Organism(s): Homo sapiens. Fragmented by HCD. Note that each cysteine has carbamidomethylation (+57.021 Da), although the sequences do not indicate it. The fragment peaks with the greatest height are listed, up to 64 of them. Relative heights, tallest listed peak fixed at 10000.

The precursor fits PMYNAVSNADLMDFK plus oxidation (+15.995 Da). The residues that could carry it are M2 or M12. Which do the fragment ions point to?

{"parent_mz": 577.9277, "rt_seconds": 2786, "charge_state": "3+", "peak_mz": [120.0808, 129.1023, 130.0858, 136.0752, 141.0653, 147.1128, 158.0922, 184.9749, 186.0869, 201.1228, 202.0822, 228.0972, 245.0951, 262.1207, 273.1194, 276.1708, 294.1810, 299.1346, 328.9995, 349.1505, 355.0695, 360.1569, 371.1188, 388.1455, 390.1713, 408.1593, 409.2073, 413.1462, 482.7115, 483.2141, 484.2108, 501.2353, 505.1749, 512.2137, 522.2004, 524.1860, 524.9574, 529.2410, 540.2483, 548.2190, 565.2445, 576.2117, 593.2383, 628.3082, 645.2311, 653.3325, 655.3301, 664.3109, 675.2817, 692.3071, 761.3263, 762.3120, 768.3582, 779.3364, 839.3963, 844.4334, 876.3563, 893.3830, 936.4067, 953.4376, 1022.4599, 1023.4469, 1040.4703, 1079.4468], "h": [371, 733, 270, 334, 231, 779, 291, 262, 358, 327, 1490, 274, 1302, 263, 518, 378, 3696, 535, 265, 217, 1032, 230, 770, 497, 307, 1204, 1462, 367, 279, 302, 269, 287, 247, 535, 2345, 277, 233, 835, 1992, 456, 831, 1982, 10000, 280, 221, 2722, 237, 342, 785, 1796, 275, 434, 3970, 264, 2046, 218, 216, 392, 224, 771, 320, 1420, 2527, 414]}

b5 at 593.2383, y5 at 653.3325 and y6 at 768.3582: consistent with M2, not with M12. PM(ox)YNAVSNADLMDFK, modified at M2.

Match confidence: almost certain
Peak labels: immonium F at 120.08 | y1-H2O at 129.10 | y1-NH3 at 130.09 | immonium Y at 136.08 | y1 at 147.11 | internal NA-CO at 158.09 | internal NA at 186.09 | internal SN at 202.08 | b2 at 245.10 | internal SNA at 273.12 | y2-H2O at 276.17 | y2 at 294.18 | internal YNA at 349.15 | internal DLM at 360.16 | internal SNAD at 388.15 | b3 at 408.16 | y3 at 409.21 | b4-NH3 at 505.17 | b4 at 522.20 | b5-CH4SO at 529.24 | y4 at 540.25 | a5 at 565.24 | b5-NH3 at 576.21 | b5 at 593.24 | b6-CH4SO at 628.31 | y5 at 653.33 | a6 at 664.31 | b6-NH3 at 675.28 | b6 at 692.31 | b7-H2O at 761.33 | b7-NH3 at 762.31 | y6 at 768.36 | b7 at 779.34 | y7 at 839.40 | b8-NH3 at 876.36 | b8 at 893.38 | y8-NH3 at 936.41 | y8 at 953.44 | y9-H2O at 1022.46 | y9-NH3 at 1023.45 | y9 at 1040.47 | b10 at 1079.45